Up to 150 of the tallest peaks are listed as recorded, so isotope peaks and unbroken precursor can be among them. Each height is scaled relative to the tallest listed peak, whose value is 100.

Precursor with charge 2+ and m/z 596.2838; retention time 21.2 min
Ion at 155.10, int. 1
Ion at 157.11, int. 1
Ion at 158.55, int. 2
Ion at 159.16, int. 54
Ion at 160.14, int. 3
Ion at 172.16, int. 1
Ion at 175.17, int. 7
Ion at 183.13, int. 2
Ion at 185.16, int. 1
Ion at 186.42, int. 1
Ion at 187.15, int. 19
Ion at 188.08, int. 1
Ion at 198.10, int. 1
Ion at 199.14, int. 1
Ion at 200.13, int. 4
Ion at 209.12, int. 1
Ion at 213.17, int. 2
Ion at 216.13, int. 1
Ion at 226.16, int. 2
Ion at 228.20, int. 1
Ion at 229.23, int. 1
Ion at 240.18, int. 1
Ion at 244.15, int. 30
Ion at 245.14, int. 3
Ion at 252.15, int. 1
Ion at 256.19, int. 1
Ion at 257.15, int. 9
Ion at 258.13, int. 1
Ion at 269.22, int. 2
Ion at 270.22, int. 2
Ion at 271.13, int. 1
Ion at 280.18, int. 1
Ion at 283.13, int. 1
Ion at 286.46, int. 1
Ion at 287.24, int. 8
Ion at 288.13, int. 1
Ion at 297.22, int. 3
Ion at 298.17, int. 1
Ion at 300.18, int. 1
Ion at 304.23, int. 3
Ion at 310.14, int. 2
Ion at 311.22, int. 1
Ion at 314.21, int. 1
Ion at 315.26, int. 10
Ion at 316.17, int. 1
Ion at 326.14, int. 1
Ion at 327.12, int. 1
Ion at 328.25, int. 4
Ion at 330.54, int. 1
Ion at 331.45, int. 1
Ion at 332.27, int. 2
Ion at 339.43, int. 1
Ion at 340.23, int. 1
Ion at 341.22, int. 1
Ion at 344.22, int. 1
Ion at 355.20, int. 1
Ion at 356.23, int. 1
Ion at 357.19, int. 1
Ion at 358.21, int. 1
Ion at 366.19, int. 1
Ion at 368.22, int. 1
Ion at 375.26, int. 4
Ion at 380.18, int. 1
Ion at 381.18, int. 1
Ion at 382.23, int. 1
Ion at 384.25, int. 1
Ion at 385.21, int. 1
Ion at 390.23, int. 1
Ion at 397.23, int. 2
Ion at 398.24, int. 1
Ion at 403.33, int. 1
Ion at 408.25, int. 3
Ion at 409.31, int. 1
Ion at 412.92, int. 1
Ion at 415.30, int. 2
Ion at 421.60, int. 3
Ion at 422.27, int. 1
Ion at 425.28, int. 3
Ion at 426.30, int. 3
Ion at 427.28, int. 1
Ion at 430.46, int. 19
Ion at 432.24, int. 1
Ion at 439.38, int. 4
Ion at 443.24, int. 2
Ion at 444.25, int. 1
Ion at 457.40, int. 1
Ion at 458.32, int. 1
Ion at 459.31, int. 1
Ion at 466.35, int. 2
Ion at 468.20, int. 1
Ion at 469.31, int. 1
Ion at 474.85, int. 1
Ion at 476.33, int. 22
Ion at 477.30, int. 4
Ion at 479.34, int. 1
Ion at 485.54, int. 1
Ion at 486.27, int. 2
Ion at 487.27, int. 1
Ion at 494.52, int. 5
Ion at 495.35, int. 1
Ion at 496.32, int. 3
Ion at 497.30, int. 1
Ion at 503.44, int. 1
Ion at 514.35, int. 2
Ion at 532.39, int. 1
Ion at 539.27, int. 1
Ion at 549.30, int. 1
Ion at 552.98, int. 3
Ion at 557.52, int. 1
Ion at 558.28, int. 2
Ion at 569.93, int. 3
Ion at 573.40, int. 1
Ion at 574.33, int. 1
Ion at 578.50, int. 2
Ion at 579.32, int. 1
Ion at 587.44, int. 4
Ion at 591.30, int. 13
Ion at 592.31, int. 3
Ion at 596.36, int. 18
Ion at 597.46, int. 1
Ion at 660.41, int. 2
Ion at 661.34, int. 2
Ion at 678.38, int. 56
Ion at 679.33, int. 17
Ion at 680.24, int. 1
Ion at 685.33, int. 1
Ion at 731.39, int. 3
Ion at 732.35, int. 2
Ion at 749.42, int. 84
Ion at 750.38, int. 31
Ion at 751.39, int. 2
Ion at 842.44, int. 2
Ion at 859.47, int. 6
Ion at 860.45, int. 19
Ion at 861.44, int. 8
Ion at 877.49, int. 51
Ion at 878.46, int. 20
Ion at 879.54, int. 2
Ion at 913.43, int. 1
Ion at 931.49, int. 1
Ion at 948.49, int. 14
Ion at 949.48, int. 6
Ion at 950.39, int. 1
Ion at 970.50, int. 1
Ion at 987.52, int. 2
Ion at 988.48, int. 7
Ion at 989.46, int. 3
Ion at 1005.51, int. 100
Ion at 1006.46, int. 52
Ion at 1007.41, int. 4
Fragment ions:
175.17	y_1
304.23	y_2
375.26	y_3
476.33	y_4
591.30	y_5
678.38	y_6
749.42	y_7
877.49	y_8
439.38	y_8^2
948.49	y_9
1005.51	y_10
552.98	y_11^2
187.15	b_2
244.15	b_3
315.26	b_4
443.24	b_5
660.41	y_6-18
731.39	y_7-18
859.47	y_8-18
430.46	y_8-18^2
987.52	y_10-18
988.48	y_10-17
297.22	b_4-18
425.28	b_5-18
426.30	b_5-17
496.32	b_6-18
159.16	a_2
287.24	a_4
486.27	a_6
860.45	y_8-17 or a_10
587.44	p-18^2
427.28	b_5-17 iso1
444.25	b_5 iso1
477.30	y_4 iso1
592.31	y_5 iso1
679.33	y_6 iso1
732.35	y_7-18 iso1
750.38	y_7 iso1
878.46	y_8 iso1
949.48	y_9 iso1
1006.46	y_10 iso1
Best match: SVGAQASDTAER
Probability correct: 0.99
Chemical formula: C46H78N16O21 | Monoisotopic mass: 1190.5527 Da | Observed mass: 1190.553 Da

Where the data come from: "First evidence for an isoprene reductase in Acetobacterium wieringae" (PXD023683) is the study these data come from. The sample: organism: enrichment culture (Acetobacterium wieringae and Comamonas sp.); material: cells; medium: H2/bicarbonate minimal medium; treatment: no isoprene; time: 10 days. Digestion was done with trypsin. Spectra from Orbitrap Fusion Lumos, fragmentation method HCD. The fragment scans are low resolution (about ±0.5 m/z).